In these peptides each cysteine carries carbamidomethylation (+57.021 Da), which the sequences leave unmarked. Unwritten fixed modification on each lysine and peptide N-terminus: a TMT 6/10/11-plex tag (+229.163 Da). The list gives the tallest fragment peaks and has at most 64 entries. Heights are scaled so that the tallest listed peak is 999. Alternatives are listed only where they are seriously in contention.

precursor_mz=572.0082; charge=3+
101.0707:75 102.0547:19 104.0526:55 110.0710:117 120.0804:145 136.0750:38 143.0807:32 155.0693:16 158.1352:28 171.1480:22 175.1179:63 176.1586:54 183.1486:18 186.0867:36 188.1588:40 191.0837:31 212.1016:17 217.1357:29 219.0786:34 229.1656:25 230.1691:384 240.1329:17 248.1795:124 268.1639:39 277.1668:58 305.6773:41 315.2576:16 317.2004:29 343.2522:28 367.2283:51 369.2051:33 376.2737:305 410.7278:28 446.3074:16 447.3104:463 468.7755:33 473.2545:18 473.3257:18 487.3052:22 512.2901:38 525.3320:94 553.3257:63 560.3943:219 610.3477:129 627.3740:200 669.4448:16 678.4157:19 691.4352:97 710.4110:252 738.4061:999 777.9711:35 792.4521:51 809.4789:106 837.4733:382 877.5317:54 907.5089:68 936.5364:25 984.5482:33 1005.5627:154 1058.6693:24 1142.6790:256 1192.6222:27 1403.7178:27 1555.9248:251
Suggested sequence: HSVGQVVSMIAK (0.99)
Modified residues: only the fixed ones
Theoretical neutral mass: 1713.0013 Da
Mass error: +0.9 ppm
Intensity explained: 70%
Backbone bonds with an ion: 10 of 11
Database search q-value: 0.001
From protein: Importin N-terminal domain-containing protein (NEMVEDRAFT_v1g248390, A7T0R7)
Protein positions: 96-107
Neutral mass: 1713.003 Da
Peak annotations: b5 (738.4061), y2 (447.3104), intact tag (230.1691), b6 (837.4733), y1 (376.2737), a5 (710.4110), y3 (560.3943), b8-H2O (1005.5627), b4 (610.3477), H immonium (110.0710), a6 (809.4789), y4 (691.4352), a3 (525.3320), Q immonium (101.0707), b3 (553.3257), b3 2+ (277.1668), M immonium (104.0526), y6 (877.5317), b1 (367.2283), b4 2+ (305.6773), b3-H2O 2+ (268.1639), b8 2+ (512.2901), GQ internal (186.0867), SM internal (219.0786), b7 2+ (468.7755), SM-CO internal (191.0837), b6-NH3 2+ (410.7278), b7 (936.5364)

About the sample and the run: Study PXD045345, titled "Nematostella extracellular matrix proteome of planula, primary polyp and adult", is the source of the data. Sample organism: Nematostella vectensis. The sample: material: decellularized mesoglea (extracellular matrix). The sample was digested using trypsin. Data were collected on Q Exactive.